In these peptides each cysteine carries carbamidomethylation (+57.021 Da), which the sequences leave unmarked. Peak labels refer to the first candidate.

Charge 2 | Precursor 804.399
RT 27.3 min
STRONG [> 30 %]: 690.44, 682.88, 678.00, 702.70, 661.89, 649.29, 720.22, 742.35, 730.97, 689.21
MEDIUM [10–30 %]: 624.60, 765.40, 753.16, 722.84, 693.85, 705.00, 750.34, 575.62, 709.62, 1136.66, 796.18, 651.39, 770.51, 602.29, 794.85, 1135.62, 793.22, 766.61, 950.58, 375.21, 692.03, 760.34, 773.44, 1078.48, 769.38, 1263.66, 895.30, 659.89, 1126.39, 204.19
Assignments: y3 (375.21), y7 (765.40), y9 (950.58), y11 (1135.62), y12 (1263.66), y6-H2O (690.44), y10 or b11-H2O (1078.48)
Likeliest peptide: SQEQGQGQGPVHSIR - probable, 90%
PTMs: none
Elemental formula: C65H106N24O24
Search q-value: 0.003
Neutral mass: 1606.783 Da
Order taken from the database: S1-E3, G5-Q6, G7-Q8, G9-H12, S13-R15

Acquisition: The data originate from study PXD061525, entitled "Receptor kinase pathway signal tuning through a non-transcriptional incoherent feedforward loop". Sample: Arabidopsis thaliana. Conditions of this sample: treatment: CLE45 peptide; material: roots; dose: 20 nM; time: 3 h treatment; extract: anti-GFP immunoprecipitate, gel lane 15-250 kDa. Proteolysis was carried out with trypsin. Acquisition was done on Orbitrap Fusion. Fragment m/z values are accurate only to about 0.5.